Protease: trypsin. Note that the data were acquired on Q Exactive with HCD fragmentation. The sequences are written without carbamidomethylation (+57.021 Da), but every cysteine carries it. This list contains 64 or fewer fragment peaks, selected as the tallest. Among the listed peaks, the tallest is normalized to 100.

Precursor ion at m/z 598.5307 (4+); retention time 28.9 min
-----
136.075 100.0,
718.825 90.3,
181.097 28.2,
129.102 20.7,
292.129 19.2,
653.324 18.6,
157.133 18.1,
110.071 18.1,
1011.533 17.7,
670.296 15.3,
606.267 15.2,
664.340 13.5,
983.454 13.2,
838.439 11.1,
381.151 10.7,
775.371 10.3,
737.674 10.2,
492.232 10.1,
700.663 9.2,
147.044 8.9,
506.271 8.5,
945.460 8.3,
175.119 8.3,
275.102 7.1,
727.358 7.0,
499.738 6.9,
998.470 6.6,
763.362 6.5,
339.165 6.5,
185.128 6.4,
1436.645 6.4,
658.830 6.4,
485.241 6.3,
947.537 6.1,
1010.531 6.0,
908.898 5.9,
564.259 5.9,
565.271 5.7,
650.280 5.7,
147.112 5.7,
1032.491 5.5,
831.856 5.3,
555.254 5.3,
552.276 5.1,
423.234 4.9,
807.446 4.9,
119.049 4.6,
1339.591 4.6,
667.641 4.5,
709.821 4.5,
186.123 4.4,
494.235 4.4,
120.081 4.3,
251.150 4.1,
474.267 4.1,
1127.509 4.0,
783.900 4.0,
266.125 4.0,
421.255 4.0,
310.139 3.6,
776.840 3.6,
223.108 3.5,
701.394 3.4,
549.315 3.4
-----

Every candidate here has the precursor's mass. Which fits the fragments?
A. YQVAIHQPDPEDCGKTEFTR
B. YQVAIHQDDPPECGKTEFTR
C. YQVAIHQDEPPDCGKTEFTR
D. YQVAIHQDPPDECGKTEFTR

D, namely YQVAIHQDPPDECGKTEFTR.

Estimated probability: 99%
Peak annotations: 175.119 = y1 +R, 423.234 = y3 +FT, 552.276 = y4 +E, 653.324 = y5 +T, 838.439 = y7 +GK, 998.470 = y8 +C, 499.738 = y8(2+), 1127.509 = y9 +E, 564.259 = y9(2+), 1339.591 = y11 +PD, 670.296 = y11(2+), 1436.645 = y12 +P, 718.825 = y12(2+), 908.898 = y15(2+) +HQD, 606.267 = y15(3+), 667.641 = y17(3+) +AI, 700.663 = y18(3+) +V, 292.129 = b2 +YQ, 555.254 = y9-H2O(2+), 709.821 = y12-H2O(2+), 831.856 = y14-NH3(2+), 275.102 = b2-NH3, 157.133 = int(AI-CO), 185.128 = int(AI), 186.123 = int(GK), 251.150 = int(IH), 266.125 = int(HQ), 310.139 = int(DPP), 381.151 = int(HQD), 421.255 = int(VAIH), 494.235 = int(IHQD), 110.071 = imm(H), 120.081 = imm(F), 136.075 = imm(Y)